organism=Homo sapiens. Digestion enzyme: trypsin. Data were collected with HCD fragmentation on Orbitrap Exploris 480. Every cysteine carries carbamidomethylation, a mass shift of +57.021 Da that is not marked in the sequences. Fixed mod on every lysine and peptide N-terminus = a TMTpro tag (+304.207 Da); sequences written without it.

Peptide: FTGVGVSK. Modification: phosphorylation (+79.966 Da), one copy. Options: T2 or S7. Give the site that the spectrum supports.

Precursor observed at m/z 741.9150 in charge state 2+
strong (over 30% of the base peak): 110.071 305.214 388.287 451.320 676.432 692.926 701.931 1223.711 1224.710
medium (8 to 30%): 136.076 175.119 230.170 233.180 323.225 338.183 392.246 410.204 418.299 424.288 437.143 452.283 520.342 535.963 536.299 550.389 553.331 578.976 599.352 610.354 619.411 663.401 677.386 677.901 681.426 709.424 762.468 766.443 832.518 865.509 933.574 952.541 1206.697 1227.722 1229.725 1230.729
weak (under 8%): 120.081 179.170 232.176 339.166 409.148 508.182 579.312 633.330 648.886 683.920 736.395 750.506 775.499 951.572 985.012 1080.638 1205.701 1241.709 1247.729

The ion evidence from b3 at 610.354, b4 at 709.424 and b5 at 766.443 matches a modified S7 and not a modification on T2. The modification sits at S7, so the peptide is FTGVGVS[+79.9663]K.

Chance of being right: 99%
Labelled peaks: imm F at 120.081, whole tag at 305.214, a1 at 424.288, y1 at 451.320, b1 at 452.283, y2-H3PO4 at 520.342, b2 at 553.331, b3 at 610.354, y3-H3PO4 at 619.411, y4-H3PO4 at 676.432, a4 at 681.426, parent-H3PO4²⁺ at 692.926, b4 at 709.424, b5 at 766.443, y5-H3PO4 at 775.499, y6-H3PO4 at 832.518, b6 at 865.509, y7-H3PO4 at 933.574